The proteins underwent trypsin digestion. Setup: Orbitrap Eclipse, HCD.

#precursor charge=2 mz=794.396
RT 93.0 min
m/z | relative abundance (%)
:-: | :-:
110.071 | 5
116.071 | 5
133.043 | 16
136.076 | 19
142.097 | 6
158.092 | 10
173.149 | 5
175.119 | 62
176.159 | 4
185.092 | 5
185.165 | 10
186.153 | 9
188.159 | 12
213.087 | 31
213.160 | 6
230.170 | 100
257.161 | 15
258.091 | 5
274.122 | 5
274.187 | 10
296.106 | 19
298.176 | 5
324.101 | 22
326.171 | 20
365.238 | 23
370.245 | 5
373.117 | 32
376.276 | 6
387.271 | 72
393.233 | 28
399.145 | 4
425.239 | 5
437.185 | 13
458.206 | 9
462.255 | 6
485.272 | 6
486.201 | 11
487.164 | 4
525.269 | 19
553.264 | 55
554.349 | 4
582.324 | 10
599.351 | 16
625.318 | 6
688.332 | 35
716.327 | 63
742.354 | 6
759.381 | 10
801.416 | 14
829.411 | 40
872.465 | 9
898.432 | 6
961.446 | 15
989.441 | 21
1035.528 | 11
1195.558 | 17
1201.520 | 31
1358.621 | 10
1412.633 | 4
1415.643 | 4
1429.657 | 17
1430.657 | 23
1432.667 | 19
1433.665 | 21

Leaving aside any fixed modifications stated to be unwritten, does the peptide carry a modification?
Yes. Present: a TMT 6/10/11-plex tag on the N-terminus, carbamidomethylation on C2 and carbamidomethylation on C5.

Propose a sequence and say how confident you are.
[TMT6plex]-YC[Carbamidomethyl]YIC[Carbamidomethyl]PDIVR
How sure: confident

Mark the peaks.
133.043: imm. C(cam); 136.076: imm. Y; 158.092: y1-NH3; 175.119: y1; 185.092: PD-CO internal; 185.165: IV-CO internal; 213.087: PD internal; 213.160: IV internal; 230.170: tag ion; 257.161: y2-NH3; 258.091: C[Carbamidomethyl]P internal; 274.122: IC[Carbamidomethyl] internal; 274.187: y2; 296.106: C[Carbamidomethyl]Y-CO internal; 324.101: C[Carbamidomethyl]Y internal; 326.171: PDI internal; 365.238: a1; 370.245: y3-NH3; 373.117: C[Carbamidomethyl]PD internal; 387.271: y3; 393.233: b1; 425.239: PDIV internal; 437.185: C[Carbamidomethyl]YI internal; 485.272: y4-NH3; 486.201: IC[Carbamidomethyl]PD internal; 525.269: a2; 553.264: b2; 582.324: y5-NH3; 599.351: y5; 688.332: a3; 716.327: b3; 742.354: y6-NH3; 759.381: y6; 801.416: a4; 829.411: b4; 872.465: y7; 961.446: a5; 989.441: b5; 1035.528: y8; 1195.558: y9; 1201.520: b7